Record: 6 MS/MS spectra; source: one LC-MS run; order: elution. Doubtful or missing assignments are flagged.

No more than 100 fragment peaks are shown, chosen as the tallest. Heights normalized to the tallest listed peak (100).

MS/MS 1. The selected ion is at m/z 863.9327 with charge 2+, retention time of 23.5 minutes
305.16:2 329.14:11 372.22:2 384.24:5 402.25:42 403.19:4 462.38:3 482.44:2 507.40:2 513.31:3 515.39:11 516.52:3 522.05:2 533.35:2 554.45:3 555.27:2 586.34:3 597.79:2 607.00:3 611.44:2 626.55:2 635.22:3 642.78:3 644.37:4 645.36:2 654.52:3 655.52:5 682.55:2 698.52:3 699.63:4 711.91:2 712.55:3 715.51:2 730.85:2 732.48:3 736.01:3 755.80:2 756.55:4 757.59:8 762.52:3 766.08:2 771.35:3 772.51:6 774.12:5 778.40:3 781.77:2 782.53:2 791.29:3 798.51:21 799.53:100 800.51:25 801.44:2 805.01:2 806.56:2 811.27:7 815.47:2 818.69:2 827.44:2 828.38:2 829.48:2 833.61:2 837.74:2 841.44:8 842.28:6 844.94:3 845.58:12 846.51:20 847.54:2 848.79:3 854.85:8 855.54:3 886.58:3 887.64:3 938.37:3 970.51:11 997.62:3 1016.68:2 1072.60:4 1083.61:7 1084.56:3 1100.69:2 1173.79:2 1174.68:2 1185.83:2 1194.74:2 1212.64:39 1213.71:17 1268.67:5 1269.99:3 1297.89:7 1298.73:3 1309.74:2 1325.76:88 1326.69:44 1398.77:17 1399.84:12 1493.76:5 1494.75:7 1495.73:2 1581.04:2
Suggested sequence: GRN[Deamidated]PQTGEEIEIPASK
Confidence: 90%
Also possible: none found
Calculated monoisotopic mass: 1725.8533 Da
Share of listed intensity explained: 49%
Interpreted peaks:
y3 305.16
b3 329.14
y4-H2O 384.24
y4 402.25
y4 isotope 403.19
y5 515.39
y5 isotope 516.52
b5 554.45
y6 644.37
b6 655.52
b7 712.55
y7 or y14++ 757.59
b8 841.44
y8 886.58
b9 970.51
y9-H2O 997.62
y10 1072.60
b10 1083.61
b10 isotope 1084.56
y11 1173.79
b11 1212.64
b11 isotope 1213.71
b12 1325.76
b12 isotope 1326.69
y13 1398.77
y13 isotope 1399.84
b14 1493.76

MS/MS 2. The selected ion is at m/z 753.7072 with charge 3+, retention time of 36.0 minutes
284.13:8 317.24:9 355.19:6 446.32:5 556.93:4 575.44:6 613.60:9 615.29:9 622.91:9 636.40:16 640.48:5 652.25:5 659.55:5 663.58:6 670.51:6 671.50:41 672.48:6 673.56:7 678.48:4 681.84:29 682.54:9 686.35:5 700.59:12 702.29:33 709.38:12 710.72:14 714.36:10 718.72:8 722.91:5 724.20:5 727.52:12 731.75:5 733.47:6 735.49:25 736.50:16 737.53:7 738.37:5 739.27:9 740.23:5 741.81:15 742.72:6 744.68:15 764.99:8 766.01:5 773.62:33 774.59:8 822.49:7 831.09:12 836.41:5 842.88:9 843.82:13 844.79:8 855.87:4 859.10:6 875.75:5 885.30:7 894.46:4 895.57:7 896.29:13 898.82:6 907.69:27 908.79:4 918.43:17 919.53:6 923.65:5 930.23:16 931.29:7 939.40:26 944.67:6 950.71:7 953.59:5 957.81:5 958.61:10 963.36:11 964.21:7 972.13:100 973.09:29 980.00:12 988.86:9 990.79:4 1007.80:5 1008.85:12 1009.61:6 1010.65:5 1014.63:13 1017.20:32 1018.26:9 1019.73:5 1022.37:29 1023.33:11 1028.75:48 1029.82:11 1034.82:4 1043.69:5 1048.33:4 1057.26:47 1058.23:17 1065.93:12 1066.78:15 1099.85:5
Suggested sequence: [Delta:H(2)C(2)]-EAGVSEDTRVRDLTEEELGK
Confidence: 80%
Also possible: none found
Interpreted peaks:
b3 284.13
y3 317.24
y4 446.32
y5 575.44
b12++ 671.50
y19+++ 702.29
b7 714.36
y12++ 722.91
y13++ 773.62
y14++ 831.09
b15++ 842.88
y15++ 895.57
b16++ 907.69
y8 918.43
y8 isotope 919.53
y16++ 939.40
b17++ 972.13
y17++ 988.86
y18++ 1017.20
b18++ 1028.75
b19++ 1057.26

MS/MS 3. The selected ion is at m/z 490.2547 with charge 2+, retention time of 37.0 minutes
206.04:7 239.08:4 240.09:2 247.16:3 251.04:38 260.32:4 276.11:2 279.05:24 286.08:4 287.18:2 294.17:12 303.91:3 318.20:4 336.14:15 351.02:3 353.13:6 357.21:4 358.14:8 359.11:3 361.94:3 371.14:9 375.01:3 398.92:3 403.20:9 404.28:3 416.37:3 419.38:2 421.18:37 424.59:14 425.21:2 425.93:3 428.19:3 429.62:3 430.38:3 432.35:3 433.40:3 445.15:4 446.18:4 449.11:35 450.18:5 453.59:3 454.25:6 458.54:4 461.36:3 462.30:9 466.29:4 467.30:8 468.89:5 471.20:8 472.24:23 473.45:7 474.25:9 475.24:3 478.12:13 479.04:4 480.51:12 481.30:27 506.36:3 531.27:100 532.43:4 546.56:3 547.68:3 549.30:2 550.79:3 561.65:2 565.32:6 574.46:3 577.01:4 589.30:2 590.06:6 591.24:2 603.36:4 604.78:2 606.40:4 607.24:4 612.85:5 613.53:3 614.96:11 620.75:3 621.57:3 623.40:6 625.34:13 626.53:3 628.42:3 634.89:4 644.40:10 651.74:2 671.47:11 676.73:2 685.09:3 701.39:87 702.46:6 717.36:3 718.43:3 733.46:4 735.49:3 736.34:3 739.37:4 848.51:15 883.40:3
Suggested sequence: MFGIGARDL
Confidence: 99%
Also possible: none found
Calculated monoisotopic mass: 978.4957 Da
Share of listed intensity explained: 55%
Termini: one end was not made by the enzyme
Interpreted peaks:
y2 247.16
a2 251.04
b2 279.05
b3-H2O 318.20
b3 336.14
y3 403.20
y3 isotope 404.28
a4 421.18
y8++ or b8++ 424.59
b4 449.11
b4 isotope 450.18
y4 474.25
y4 isotope 475.24
parent-H2O++ 481.30
y5 531.27
y5 isotope 532.43
y6 644.40
y7 701.39
y7 isotope 702.46
b7 733.46
y8 848.51

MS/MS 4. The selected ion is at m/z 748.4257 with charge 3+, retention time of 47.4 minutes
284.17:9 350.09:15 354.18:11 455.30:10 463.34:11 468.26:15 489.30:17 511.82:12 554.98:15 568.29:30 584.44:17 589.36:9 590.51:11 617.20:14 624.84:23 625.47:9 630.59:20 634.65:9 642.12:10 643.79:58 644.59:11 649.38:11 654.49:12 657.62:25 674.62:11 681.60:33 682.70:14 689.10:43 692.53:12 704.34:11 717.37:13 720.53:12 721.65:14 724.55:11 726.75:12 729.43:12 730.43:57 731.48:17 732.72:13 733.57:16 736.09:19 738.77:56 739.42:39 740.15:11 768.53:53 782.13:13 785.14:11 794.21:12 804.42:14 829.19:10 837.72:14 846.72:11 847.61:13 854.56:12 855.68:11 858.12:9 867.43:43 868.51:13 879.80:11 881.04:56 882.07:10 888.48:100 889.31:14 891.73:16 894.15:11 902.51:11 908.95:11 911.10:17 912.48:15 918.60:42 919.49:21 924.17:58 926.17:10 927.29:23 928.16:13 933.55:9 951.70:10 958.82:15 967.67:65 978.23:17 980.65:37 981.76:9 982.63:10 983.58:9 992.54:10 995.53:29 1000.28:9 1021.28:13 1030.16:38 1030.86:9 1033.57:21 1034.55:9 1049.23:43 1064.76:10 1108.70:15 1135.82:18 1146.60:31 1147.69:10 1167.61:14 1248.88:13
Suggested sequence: AIVIAPTRELAIQVSEELYK
Confidence: 99%
Also possible: none found
Calculated monoisotopic mass: 2242.2573 Da
Share of listed intensity explained: 41%
Termini: one end was not made by the enzyme
Interpreted peaks:
b3 284.17
b5 468.26
b11++ 568.29
y10++ 590.51
y5 681.60
y5 isotope 682.70
b13++ 689.10
b14++ 738.77
y6 768.53
b15++ 782.13
b16++ 846.72
y7 867.43
y7 isotope 868.51
y15++ 888.48
b17++ 911.10
y16++ 924.17
b9 951.70
b18++ 967.67
y17++ 980.65
y8 995.53
y18++ 1030.16
b19++ 1049.23
b10 1064.76
y9 1108.70
b11 1135.82
b12 1248.88

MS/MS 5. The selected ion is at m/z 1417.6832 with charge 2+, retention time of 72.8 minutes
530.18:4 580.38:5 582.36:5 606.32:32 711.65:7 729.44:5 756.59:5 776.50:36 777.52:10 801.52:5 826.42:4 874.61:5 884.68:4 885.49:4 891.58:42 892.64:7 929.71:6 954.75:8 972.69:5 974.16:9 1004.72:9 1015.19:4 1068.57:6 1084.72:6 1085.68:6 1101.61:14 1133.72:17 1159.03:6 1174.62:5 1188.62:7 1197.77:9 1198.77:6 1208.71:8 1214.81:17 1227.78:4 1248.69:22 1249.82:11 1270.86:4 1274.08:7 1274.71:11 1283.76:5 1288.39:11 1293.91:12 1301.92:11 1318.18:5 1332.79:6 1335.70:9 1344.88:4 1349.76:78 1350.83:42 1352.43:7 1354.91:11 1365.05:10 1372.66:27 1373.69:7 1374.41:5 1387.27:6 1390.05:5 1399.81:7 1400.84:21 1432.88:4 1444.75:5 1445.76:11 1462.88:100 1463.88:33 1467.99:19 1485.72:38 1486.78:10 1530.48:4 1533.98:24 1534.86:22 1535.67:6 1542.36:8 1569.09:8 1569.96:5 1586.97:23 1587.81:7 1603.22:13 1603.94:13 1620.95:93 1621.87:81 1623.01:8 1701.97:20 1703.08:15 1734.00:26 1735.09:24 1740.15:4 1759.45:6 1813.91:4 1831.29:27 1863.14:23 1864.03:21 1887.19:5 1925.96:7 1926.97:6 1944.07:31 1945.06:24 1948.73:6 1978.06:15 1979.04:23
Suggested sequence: ATDLQSIQDEISALTDEIDGISNRTE
Confidence: 99%
Also possible: none found
Calculated monoisotopic mass: 2833.3465 Da
Share of listed intensity explained: 75%
Termini: one end was not made by the enzyme
Interpreted peaks:
y5 606.32
b7-H2O 711.65
b7 729.44
y7 776.50
y7 isotope 777.52
y8-NH3 874.61
y8 891.58
y8 isotope 892.64
b9 972.69
y9 1004.72
b10-NH3 1084.72
b10 1101.61
y10 1133.72
b11-NH3 1197.77
b11-NH3 isotope 1198.77
y22-H2O++ 1208.71
b11 1214.81
y11 1248.69
y11 isotope 1249.82
b12-H2O 1283.76
b24++ 1293.91
b12 1301.92
y12-NH3 1332.79
y12 1349.76
y12 isotope 1350.83
b13 1372.66
b13 isotope 1373.69
y13-H2O 1444.75
y13-NH3 1445.76
y13 1462.88
y13 isotope 1463.88
b14 1485.72
b14 isotope 1486.78
y14 1533.98
y14 isotope 1534.86
b15 1586.97
b15 isotope 1587.81
y15-NH3 1603.94
y15 1620.95
y15 isotope 1621.87
b16 1701.97
b16 isotope 1703.08
y16 1734.00
y16 isotope 1735.09
b17-NH3 1813.91
y17 1863.14
y17 isotope 1864.03
b18 1944.07
b18 isotope 1945.06
y18 1978.06

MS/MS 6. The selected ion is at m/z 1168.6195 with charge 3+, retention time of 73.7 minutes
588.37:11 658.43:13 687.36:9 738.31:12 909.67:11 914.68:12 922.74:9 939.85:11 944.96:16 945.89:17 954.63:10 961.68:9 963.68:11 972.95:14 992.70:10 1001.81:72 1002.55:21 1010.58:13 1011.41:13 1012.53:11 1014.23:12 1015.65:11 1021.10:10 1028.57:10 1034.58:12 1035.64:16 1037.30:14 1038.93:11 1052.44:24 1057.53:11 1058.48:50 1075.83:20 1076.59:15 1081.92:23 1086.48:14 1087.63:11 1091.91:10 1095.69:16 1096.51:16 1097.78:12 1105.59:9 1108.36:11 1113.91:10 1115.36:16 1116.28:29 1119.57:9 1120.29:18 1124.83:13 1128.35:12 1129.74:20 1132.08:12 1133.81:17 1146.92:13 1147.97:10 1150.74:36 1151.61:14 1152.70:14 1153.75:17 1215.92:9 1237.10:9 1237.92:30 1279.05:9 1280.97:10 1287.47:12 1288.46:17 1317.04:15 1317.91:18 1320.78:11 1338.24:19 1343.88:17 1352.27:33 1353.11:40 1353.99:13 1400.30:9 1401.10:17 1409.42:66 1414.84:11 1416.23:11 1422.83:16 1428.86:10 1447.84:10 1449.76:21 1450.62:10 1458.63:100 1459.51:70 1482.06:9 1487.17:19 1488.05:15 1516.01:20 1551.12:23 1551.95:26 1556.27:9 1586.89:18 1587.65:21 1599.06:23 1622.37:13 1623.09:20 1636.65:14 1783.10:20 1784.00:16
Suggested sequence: ELIDSLSLSYNRARQAAITQ[Deamidated]EITEIVGGAAALE
Confidence: 30%
Also possible: ELIDSLSLSYNRARQ[Deamidated]AAITQEITEIVGGAAALE (15%); ELIDSLSLSYN[Deamidated]RARQAAITQEITEIVGGAAALE (15%); ELIDSLSLSYNR[Deamidated]ARQAAITQEITEIVGGAAALE (10%)
Localization is not certain.
Interpreted peaks (first sequence):
y7 588.37
y8 687.36
b16++ 909.67
b17++ 944.96
b18++ 1001.81
b30+++ 1058.48
b22++ 1237.92
b23++ 1288.46
b24++ 1353.11
b25++ 1409.42
b26++ 1458.63
b28++ 1516.01
b30++ 1586.89
b31++ or y31-H2O++ 1622.37

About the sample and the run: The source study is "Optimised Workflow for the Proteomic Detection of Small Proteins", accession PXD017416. The biological source of the sample is Bacillus subtilis subsp. subtilis str. 168. Sample conditions: strain: 168 trp+; material: cells (intracellular proteins); extract: Lys-C digest; method: LTQ Orbitrap Elite, CID. Fragmentation = CID. Fragment masses are of low resolution, good to about 0.5 m/z.